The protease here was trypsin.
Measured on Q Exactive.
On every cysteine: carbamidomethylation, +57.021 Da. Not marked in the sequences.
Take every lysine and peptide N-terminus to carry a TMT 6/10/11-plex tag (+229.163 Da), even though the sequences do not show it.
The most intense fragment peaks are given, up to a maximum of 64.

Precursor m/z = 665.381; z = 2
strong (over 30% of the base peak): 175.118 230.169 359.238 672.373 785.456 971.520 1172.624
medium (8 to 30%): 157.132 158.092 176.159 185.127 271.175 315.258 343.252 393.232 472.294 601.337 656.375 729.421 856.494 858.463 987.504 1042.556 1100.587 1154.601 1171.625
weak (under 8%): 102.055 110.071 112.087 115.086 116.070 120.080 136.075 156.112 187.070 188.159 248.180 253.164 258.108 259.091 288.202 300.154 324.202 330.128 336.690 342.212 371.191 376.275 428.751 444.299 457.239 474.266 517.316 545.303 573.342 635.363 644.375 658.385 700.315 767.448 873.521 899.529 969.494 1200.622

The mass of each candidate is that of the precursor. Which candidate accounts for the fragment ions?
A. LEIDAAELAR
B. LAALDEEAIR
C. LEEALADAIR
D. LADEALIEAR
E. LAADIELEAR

Option C. For the b and y ions, the match counts are 7 for A, 7 for B, 17 for C, 3 for D and 3 for E.

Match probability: 0.99
Interpreted peaks: 359.238 is y3 | 175.118 is y1 | 971.520 is b7 | 230.169 is tag ion | 672.373 is b4 | 785.456 is b5 | 1042.556 is b8 | 601.337 is b3 | 343.252 is b1 | 987.504 is y9 | 472.294 is b2 | 729.421 is y7 | 858.463 is y8 | 315.258 is a1 | 271.175 is y2-NH3 | 856.494 is b6 | 157.132 is int AL-CO | 158.092 is y1-NH3 | 656.375 is p-H2O²⁺ | 185.127 is int AL | 474.266 is y4 | 444.299 is a2 | 573.342 is a3 | 342.212 is y3-NH3 | 969.494 is y9-H2O | 644.375 is a4 | 288.202 is y2 | 300.154 is int LAD | 457.239 is y4-NH3 | 545.303 is y5 | 658.385 is y6 | 112.087 is immonium R-NH3 | 371.191 is int ALAD | 258.108 is int ADA | 187.070 is int AD | 259.091 is int EE | 767.448 is b5-H2O | 330.128 is int EEA | 102.055 is immonium E